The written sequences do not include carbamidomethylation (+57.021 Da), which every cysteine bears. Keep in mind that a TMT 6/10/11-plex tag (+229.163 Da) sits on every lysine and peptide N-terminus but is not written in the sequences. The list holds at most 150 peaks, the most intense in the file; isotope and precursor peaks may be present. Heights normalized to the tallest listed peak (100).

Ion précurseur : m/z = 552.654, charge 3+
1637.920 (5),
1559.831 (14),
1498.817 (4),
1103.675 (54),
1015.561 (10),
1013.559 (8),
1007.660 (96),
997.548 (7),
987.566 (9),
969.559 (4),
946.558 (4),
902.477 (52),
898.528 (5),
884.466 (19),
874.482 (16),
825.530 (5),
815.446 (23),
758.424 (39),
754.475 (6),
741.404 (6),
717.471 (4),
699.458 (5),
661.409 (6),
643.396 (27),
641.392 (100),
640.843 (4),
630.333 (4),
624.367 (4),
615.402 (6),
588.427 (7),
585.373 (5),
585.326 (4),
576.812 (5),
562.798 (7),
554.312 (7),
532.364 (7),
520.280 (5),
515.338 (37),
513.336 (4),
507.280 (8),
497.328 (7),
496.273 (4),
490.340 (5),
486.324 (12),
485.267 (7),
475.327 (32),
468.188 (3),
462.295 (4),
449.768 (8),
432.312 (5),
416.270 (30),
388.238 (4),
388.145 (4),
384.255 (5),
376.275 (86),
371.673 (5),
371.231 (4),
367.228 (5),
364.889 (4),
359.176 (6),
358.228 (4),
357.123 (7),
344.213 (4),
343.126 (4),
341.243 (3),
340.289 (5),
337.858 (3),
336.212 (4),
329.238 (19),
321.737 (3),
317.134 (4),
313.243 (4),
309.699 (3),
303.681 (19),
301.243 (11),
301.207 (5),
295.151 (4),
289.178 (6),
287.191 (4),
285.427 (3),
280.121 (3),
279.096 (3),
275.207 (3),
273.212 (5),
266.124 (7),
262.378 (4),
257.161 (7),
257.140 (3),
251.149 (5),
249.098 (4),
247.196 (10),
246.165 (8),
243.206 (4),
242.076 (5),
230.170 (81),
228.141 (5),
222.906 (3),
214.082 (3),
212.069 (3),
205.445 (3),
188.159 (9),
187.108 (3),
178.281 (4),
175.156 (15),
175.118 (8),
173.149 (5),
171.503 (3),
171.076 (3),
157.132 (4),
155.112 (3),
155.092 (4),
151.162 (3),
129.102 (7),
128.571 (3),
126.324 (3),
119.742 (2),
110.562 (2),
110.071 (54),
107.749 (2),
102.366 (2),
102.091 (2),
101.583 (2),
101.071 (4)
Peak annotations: 101.071 [immonium Q], 110.071 [immonium H], 187.108 [int. SV], 230.170 [tag ion], 251.149 [int. IH], 266.124 [int. HQ], 301.243 [a1], 329.238 [b1], 376.275 [y1], 388.145 [int. QN(deam)GS], 416.270 [b2], 449.768 [y6++], 486.324 [y2-H2O], 497.328 [b3-H2O], 507.280 [y7++], 515.338 [b3], 562.798 [y8-NH3++], 576.812 [b9++], 615.402 [a4], 624.367 [y3-NH3], 640.843 [b10++], 641.392 [y3], 643.396 [b4], 741.404 [b5-NH3], 754.475 [y4], 758.424 [b5], 815.446 [b6], 874.482 [a7], 884.466 [b7-H2O], 898.528 [y6], 902.477 [b7], 987.566 [a8], 997.548 [b8-H2O], 1013.559 [y7], 1015.561 [b8]
Likeliest peptide: VSVQN(deam)GSIHQK
Match confidence: 99%
Alternative assignments: none
Molecular formula: C66[13C]8H124N18[15N]2O22
Monoisotopic mass: 1654.9408 Da
Stretches of unproven order: none

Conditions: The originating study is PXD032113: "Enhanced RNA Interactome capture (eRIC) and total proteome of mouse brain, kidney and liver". Sample: Mus musculus. Experimental condition: strain: C57BL/6J; genotype: wild type. Proteins were cut into peptides with trypsin. The data come from Orbitrap Fusion Lumos.